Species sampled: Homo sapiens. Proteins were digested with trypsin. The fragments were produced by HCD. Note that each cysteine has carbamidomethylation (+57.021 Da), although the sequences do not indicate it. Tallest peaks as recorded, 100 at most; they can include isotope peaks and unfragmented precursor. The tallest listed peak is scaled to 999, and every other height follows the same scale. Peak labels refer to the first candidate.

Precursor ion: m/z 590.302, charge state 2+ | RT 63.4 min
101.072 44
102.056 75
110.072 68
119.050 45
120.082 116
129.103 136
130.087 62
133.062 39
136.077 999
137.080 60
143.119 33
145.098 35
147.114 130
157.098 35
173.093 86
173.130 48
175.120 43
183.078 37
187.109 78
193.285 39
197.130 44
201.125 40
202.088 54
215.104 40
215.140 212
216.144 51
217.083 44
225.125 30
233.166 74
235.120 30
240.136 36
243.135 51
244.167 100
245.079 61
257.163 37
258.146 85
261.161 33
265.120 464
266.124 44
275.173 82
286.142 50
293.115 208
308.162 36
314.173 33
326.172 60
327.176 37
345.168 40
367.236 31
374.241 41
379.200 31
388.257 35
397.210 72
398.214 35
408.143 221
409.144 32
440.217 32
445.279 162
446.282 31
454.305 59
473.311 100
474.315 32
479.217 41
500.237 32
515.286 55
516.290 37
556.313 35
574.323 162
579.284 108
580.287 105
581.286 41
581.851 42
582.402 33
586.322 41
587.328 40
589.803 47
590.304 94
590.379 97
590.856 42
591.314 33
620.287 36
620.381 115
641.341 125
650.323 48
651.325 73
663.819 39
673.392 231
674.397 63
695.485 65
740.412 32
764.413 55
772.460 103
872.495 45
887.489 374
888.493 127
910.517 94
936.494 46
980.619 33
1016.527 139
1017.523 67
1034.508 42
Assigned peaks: 147.114 = y1 +K, 275.173 = y2 +Q, 388.257 = y3 +L, 445.279 = y4 +G, 574.323 = y5 +Q(+0.98), 673.392 = y6 +V, 772.460 = y7 +V, 887.489 = y8 +D, 1016.527 = y9 +E, 293.115 = b2 +YE, 408.143 = b3 +D, 129.103 = y1-H2O, 130.087 = y1-NH3, 257.163 = y2-H2O, 258.146 = y2-NH3, 265.120 = a2, 590.304 = precursor++, 187.109 = internal-DV-CO, 215.104 = internal-DV, 217.083 = internal-ED-CO, 245.079 = internal-ED, 286.142 = internal-VQ(+0.98)G, 314.173 = internal-DVV, 101.072 = imm. Q, 102.056 = imm. E, 136.077 = imm. Y, 137.080 = imm. Y 13C, 266.124 = a2 13C, 409.144 = b3 13C, 446.282 = y4 13C, 674.397 = y6 13C, 888.493 = y8 13C, 1017.523 = y9 13C
Interpretation: YEDVVQ(+0.98)GLQK
Assignment confidence: 99%
Molecular formula: C52H82N12O19
Theoretical neutral mass: 1178.5819 Da
Explained intensity: 56%
Backbone bonds with an ion: 9 of 9
Species: Homo sapiens
Order not shown by the fragments: none